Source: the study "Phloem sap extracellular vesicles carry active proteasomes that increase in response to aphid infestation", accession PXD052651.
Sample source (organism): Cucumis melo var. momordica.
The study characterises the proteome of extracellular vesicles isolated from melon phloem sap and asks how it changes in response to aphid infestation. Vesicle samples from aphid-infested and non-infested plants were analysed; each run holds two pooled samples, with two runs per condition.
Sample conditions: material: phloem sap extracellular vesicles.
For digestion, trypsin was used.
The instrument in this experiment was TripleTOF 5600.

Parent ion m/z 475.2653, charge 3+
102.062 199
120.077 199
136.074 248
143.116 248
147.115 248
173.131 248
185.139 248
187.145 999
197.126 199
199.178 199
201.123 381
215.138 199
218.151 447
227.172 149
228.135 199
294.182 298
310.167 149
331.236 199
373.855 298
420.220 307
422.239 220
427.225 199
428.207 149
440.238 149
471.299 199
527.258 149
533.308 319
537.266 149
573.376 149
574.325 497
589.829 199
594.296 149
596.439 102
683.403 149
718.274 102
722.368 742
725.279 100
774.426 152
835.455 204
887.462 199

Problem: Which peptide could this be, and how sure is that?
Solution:
- VQPPVESLDQLAK (confidence 0.99)

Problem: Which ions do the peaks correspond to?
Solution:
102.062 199 ?
120.077 199 ?
136.074 248 ?
143.116 248 ?
147.115 248 y1
173.131 248 ?
185.139 248 ?
187.145 999 ?
197.126 199 ?
199.178 199 ?
201.123 381 y2-17
215.138 199 ?
218.151 447 y2
227.172 149 ?
228.135 199 b2
294.182 298 internal PPV
310.167 149 ?
331.236 199 y3
373.855 298 ?
420.220 307 ?
422.239 220 b4
427.225 199 ?
428.207 149 ?
440.238 149 ?
471.299 199 ?
527.258 149 ?
533.308 319 ?
537.266 149 ?
573.376 149 ?
574.325 497 y5
589.829 199 y11-18(2+)
594.296 149 ?
596.439 102 ?
683.403 149 ?
718.274 102 ?
722.368 742 ?
725.279 100 ?
774.426 152 y7
835.455 204 ?
887.462 199 ?

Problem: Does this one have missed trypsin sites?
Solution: None.